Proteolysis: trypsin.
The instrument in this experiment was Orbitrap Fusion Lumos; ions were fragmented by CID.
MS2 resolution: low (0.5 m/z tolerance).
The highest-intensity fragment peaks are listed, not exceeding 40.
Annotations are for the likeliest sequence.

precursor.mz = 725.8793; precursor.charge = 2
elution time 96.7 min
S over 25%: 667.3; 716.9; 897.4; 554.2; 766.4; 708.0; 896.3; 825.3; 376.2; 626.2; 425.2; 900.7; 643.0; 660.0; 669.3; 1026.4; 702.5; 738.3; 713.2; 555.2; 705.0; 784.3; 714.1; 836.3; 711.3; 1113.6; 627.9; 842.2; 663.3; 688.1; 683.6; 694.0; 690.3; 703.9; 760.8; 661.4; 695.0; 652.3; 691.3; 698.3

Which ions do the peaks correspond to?
y3 425.2
y4 554.2
b7 626.2
y5 667.3
y13++ 669.3
b8 713.2
p-H2O++ 716.9
y6 738.3
b9 784.3
y7 825.3
y8 896.3
b10 897.4
b11 1026.4
b12 1113.6

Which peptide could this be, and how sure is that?
- (+42.01)-AALSGLASALESYR 0.99

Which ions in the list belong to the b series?
b7, b8, b9, b10, b11 and b12.

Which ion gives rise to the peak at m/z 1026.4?
The peak at m/z 1026.4 is assigned to b11, which represents the first 11 residues (AALSGLASALE), charge 1+.